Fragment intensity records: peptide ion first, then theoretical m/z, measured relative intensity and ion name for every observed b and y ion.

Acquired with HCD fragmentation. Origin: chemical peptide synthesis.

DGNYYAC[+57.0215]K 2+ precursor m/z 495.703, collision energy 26
'147.113','28.0' y(1)
'173.056','23.9' b(2)
'287.099','48.4' b(3)
'307.143','36.9' y(2)
'352.657','4.2' y(5)++
'378.181','82.9' y(3)
'409.679','7.3' y(6)++
'438.189','2.5' y(7)++
'450.162','12.1' b(4)
'541.244','100.0' y(4)
'613.225','2.5' b(5)
'684.262','2.9' b(6)
'704.307','71.6' y(5)
'818.350','20.5' y(6)
'844.293','0.8' b(7)
'875.372','2.2' y(7)

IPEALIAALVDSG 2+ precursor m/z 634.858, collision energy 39
'163.071','61.7' y(2)
'211.144','13.8' b(2)
'278.098','11.1' y(3)
'340.187','8.9' b(3)
'411.224','100.0' b(4)
'524.308','73.9' b(5)
'637.392','24.2' b(6)
'708.429','36.3' b(7)
'779.466','39.0' b(8)
'892.550','4.3' b(9)
'1058.573','1.8' y(11)

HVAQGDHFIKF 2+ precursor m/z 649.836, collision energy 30
'166.086','19.7' y(1)
'237.135','100.0' b(2)
'294.181','67.6' y(2)
'308.172','10.8' b(3)
'373.172','50.1' b(7)++
'407.265','10.1' y(3)
'446.707','82.7' b(8)++
'503.249','46.2' b(9)++
'567.296','27.5' b(10)++
'608.279','20.8' b(6)
'691.393','11.0' y(5)
'745.338','19.8' b(7)
'863.441','8.0' y(7)
'892.406','28.9' b(8)
'1005.490','34.1' b(9)
'1062.537','75.3' y(9)
'1161.605','19.1' y(10)

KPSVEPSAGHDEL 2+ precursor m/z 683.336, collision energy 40
'132.102','4.9' y(1)
'226.155','77.2' b(2)
'313.187','7.8' b(3)
'376.171','1.8' y(3)
'412.255','13.4' b(4)
'495.754','8.7' b(10)++
'513.230','48.4' y(4)
'541.298','26.0' b(5)
'553.267','43.5' b(11)++
'570.252','35.4' y(5)
'617.789','10.6' b(12)++
'619.288','4.7' y(12)++
'641.289','23.5' y(6)
'728.321','15.2' y(7)
'796.420','10.3' b(8)
'825.374','100.0' y(8)
'853.441','42.4' b(9)
'954.416','6.9' y(9)
'990.500','2.2' b(10)
'1053.485','5.9' y(10)
'1140.517','12.1' y(11)
'1237.570','11.2' y(12)

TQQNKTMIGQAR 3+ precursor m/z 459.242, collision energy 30
'175.119','7.1' y(1)
'230.114','20.9' b(2)
'246.156','4.1' y(2)
'272.664','4.1' y(5)++
'351.182','2.7' b(6)++
'358.172','3.1' b(3)
'374.215','6.7' y(3)
'416.703','0.9' b(7)++
'431.236','100.0' y(4)
'452.755','4.7' y(8)++
'472.215','1.6' b(4)
'509.777','6.7' y(9)++
'544.320','55.8' y(5)
'565.785','14.7' b(10)++
'573.806','8.0' y(10)++
'600.310','4.0' b(5)
'637.835','2.9' y(11)++
'675.361','28.3' y(6)
'701.358','12.1' b(6)
'776.408','27.2' y(7)
'832.398','10.8' b(7)
'904.503','4.6' y(8)
'1018.546','1.0' y(9)

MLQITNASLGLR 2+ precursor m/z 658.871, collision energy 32
'175.119','8.0' y(1)
'245.132','18.6' b(2)
'288.203','1.2' y(2)
'345.224','8.4' y(3)
'373.190','39.9' b(3)
'416.238','0.8' y(8)++
'458.309','6.3' y(4)
'486.274','3.6' b(4)
'536.809','1.1' y(10)++
'545.341','18.0' y(5)
'587.322','1.1' b(5)
'616.378','14.9' y(6)
'701.365','0.5' b(6)
'730.421','31.0' y(7)
'831.468','100.0' y(8)
'944.552','64.2' y(9)
'1072.611','35.4' y(10)
'1185.695','2.3' y(11)

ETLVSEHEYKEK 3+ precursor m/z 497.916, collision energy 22
'147.113','0.9' y(1)
'231.098','2.6' b(2)
'276.155','0.5' y(2)
'284.160','0.8' y(4)++
'344.182','0.5' b(3)
'348.682','0.2' y(5)++
'404.250','0.2' y(3)
'417.211','3.6' y(6)++
'443.250','0.2' b(4)
'481.733','4.3' y(7)++
'525.249','100.0' y(8)++
'567.314','0.6' y(4)
'574.783','35.7' y(9)++
'631.325','18.2' y(10)++
'673.317','0.8' b(11)++
'681.849','2.1' y(11)++
'696.356','0.7' y(5)
'833.415','0.4' y(6)
'962.458','0.1' y(7)
'1049.490','0.2' y(8)

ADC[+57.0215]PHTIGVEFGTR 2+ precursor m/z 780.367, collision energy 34
'175.119','74.9' y(1)
'347.102','24.1' b(3)
'480.257','28.4' y(4)
'558.793','35.7' y(10)++
'581.214','11.6' b(5)
'607.320','18.0' y(11)++
'609.299','24.0' y(5)
'682.261','17.9' b(6)
'687.335','17.8' y(12)++
'765.389','88.8' y(7)
'878.473','67.0' y(8)
'979.521','100.0' y(9)
'1116.580','60.4' y(10)
'1213.632','42.0' y(11)

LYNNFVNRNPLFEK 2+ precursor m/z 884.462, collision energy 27
'147.113','35.4' y(1)
'276.155','67.2' y(2)
'277.155','20.8' b(2)
'391.198','8.8' b(3)
'423.224','100.0' y(3)
'505.241','12.6' b(4)
'536.308','4.0' y(4)
'568.286','49.7' b(9)++
'616.812','43.6' b(10)++
'632.346','5.4' y(10)++
'633.361','73.8' y(5)
'652.309','15.8' b(5)
'673.354','41.7' b(11)++
'689.367','15.4' y(11)++
'746.389','65.4' y(12)++
'746.888','53.5' b(12)++
'747.404','38.4' y(6)
'751.377','3.7' b(6)
'811.410','28.1' b(13)++
'827.920','22.5' y(13)++
'903.505','15.5' y(7)
'1017.548','35.1' y(8)
'1021.521','26.1' b(8)
'1116.616','30.1' y(9)
'1135.564','89.7' b(9)
'1232.617','3.2' b(10)
'1263.684','15.6' y(10)
'1345.701','74.5' b(11)
'1377.727','8.8' y(11)
'1491.770','6.7' y(12)
'1492.770','48.7' b(12)
'1621.812','17.5' b(13)

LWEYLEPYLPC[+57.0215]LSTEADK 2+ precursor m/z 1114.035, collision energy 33
'147.113','8.3' y(1)
'300.171','45.2' b(2)
'429.213','37.1' b(3)
'592.277','20.8' b(4)
'650.299','6.1' y(6)
'705.361','6.1' b(5)
'763.383','8.7' y(7)
'1020.467','100.0' y(9)
'1133.551','18.3' y(10)
'1393.667','73.3' y(12)
'1522.709','18.9' y(13)

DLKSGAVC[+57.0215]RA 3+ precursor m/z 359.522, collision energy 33
'203.597','1.3' y(3)++
'246.156','6.8' y(2)
'253.131','2.3' y(4)++
'357.213','3.2' b(3)
'406.187','100.0' y(3)
'416.205','3.7' b(8)++
'424.724','7.7' y(8)++
'501.267','7.3' b(5)
'505.255','29.6' y(4)
'572.304','15.1' b(6)
'576.292','2.9' y(5)
'633.314','5.4' y(6)
'720.346','14.9' y(7)